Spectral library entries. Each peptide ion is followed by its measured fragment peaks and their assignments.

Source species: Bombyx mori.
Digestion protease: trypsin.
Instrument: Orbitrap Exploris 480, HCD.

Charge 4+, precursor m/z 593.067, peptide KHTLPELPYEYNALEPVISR
169.1340 161 internal PV-CO
171.1140 58
172.0721 33
173.1288 103 internal IS-CO
175.1196 177 y1
185.0923 41
187.1075 49
197.1291 125 internal PV
199.1081 36 internal PE-CO
201.1233 57 internal IS
213.0877 113
215.1391 101 internal TL
227.1033 105 internal PE
232.1086 48
233.1296 90 internal PY-CO
234.1261 34
235.1084 29
243.1340 95 internal EL
244.1338 30
245.1261 48 y2-NH3
256.2033 30
261.1245 75 internal PY
262.1523 98 y2
266.1628 52 b2
278.1147 76 internal YN
282.1827 52
286.1825 316 y5(2+)
291.1443 62
293.1157 30 internal YE
294.1822 56
300.1566 30
303.2152 87
310.2143 33 internal PVI
330.1682 43
340.1880 111 internal LPE
349.1519 25 internal YNA
353.7000 26 b6(2+)
362.1801 64
375.2363 192 y3
389.1498 30
390.1682 133 internal PYE
396.2439 27
401.2371 25 b7-H2O(2+)
402.2267 25
410.2411 38 b7(2+)
458.7678 62 b8(2+)
462.2843 34 b4-H2O
474.3044 115 y4
480.2954 99 b4
482.2333 123
532.7534 68
540.2978 25 b9(2+)
549.3177 34
550.3007 33
553.2339 46 internal PYEY
554.3304 32 y5-NH3
563.2872 30
571.3578 999 y5
604.3082 46
604.8200 136 b10(2+)
630.3240 50
631.3248 59
634.3273 27
647.3441 29
665.3342 36
667.2726 58 internal PYEYN
682.3914 66 y6-H2O
686.3522 86 b11(2+)
688.3762 28 b6-H2O
700.4006 260 y6
702.4176 25
706.3901 103 b6
729.8513 60
730.3563 62
738.3069 95 internal PYEYNA
739.3299 40
743.3730 71 b12(2+)
743.8657 64
746.3611 32
751.3745 43
770.3854 39 b13-NH3(2+)
778.8965 86 b13(2+)
801.4662 36 b7-H2O
813.4894 87 y7
819.4760 157 b7
833.4012 39
837.3898 34
851.3950 25
859.4543 27
866.4103 37
884.5231 39 y8
963.4573 225
984.4590 32
998.5594 27 y9
1064.4978 70
1077.5043 25
1079.5817 35 b9
1161.6385 28 y10
1208.6244 81 b10
1234.6113 28
Est. probability: 0.99